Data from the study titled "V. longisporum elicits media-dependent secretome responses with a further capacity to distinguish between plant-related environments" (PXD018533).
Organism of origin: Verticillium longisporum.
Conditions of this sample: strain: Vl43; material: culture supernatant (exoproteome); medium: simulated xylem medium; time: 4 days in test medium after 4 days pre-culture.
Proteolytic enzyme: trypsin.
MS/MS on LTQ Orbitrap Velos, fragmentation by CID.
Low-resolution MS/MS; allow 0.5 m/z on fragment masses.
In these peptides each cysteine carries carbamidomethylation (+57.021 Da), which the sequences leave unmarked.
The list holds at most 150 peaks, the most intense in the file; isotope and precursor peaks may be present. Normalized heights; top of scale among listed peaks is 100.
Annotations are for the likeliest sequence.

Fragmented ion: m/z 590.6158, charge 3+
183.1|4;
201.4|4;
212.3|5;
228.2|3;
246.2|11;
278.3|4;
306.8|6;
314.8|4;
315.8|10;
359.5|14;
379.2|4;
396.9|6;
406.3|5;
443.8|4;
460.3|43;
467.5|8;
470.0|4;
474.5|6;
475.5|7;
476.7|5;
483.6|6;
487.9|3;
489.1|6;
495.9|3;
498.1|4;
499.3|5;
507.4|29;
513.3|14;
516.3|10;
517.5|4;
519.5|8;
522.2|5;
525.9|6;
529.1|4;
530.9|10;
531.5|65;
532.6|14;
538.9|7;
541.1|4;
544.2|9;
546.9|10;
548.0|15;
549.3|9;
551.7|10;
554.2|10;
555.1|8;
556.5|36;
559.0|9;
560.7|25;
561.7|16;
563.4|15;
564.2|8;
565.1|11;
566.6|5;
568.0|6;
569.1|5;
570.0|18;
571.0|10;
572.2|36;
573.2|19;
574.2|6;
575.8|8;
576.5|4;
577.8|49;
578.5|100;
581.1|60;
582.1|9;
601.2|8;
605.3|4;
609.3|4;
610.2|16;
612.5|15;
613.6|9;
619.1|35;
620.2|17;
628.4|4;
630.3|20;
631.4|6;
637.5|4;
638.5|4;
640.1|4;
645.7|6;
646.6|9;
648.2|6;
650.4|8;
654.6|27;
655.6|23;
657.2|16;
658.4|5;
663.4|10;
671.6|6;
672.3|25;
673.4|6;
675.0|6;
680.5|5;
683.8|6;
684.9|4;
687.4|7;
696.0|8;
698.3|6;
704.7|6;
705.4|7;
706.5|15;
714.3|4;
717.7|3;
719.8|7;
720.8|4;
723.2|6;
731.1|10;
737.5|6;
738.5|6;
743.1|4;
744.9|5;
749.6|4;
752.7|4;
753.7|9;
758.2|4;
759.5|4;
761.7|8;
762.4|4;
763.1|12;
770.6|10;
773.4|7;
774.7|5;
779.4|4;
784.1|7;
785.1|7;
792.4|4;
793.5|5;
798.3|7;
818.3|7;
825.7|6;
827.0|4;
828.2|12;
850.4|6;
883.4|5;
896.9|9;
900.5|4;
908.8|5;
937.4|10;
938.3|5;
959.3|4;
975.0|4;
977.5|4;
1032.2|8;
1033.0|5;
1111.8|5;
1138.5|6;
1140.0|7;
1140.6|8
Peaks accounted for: y2+ = 246.2, y3+ = 359.5, y4+ = 460.3, y5+ = 531.5, y6+ = 630.3, y6++ = 315.8, y7+ = 793.5, y10++ = 556.5, y11++ = 657.2, b9+ = 977.5, b10+ = 1140.6, y5-H2O+ = 513.3, b14++ or y14-H2O++ = 763.1, y5+ isotope = 532.6, y6+ isotope = 631.4
Best match: LNGGDW[Oxidation]CGTYVATIAR, probability 0.70